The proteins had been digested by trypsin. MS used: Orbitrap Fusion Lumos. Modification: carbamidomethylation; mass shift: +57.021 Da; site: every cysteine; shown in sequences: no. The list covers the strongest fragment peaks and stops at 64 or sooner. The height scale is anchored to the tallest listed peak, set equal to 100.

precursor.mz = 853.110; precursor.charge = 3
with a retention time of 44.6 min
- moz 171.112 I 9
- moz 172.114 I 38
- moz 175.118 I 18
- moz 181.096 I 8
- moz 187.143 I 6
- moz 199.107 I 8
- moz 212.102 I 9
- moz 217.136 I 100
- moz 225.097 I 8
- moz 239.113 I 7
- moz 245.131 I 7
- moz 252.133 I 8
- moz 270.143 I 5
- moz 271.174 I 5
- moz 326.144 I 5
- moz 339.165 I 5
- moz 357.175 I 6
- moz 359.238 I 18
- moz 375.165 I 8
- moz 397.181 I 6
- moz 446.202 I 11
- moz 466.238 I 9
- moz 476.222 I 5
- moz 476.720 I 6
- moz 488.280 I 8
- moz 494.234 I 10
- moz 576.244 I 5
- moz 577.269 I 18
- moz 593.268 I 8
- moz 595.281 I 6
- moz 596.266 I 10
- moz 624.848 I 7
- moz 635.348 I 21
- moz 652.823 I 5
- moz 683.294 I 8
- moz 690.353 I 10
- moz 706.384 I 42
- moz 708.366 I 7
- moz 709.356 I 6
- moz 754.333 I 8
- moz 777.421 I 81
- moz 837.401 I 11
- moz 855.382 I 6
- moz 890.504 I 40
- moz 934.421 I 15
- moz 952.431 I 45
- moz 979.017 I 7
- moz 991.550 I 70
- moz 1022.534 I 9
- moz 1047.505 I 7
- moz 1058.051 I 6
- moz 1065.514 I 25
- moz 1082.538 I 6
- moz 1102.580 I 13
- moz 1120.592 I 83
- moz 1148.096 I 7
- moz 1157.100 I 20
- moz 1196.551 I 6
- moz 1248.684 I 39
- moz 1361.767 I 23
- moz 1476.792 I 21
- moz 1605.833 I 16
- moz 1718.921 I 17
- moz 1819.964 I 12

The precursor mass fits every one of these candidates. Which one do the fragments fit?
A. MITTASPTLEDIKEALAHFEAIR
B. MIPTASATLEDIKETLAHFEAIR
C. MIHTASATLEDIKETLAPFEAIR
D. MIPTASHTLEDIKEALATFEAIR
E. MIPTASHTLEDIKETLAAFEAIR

Selected: E, MIPTASHTLEDIKETLAAFEAIR. In terms of matched b and y ions, the counts are 6 for A, 9 for B, 6 for C, 19 for D and 22 for E.

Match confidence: 0.99
Fragment annotation: a2 at 217.136 | y10 at 1120.592 | y7 at 777.421 | y9 at 991.550 | y6 at 706.384 | y8 at 890.504 | y11 at 1248.684 | y12 at 1361.767 | y5 at 635.348 | y13 at 1476.792 | y21^2 at 1157.100 | y1 at 175.118 | y3 at 359.238 | y15 at 1718.921 | y14 at 1605.833 | y10-H2O at 1102.580 | y16 at 1819.964 | internal PTASH at 494.234 | internal PT-CO at 171.112 | y18^2 at 1022.534 | internal SH at 225.097 | internal PTA-H2O at 252.133 | internal PT-H2O at 181.096 | internal PT at 199.107 | y4 at 488.280 | b2 at 245.131 | y17^2 at 979.017 | y11^2 at 624.848 | y21-H2O^2 at 1148.096 | internal HT at 239.113 | internal PTASHT at 595.281 | internal TASH at 397.181 | internal PTAS at 357.175 | y19^2 at 1058.051 | b11 at 1196.551 | internal SHT at 326.144 | y2-NH3 at 271.174 | internal PTA at 270.143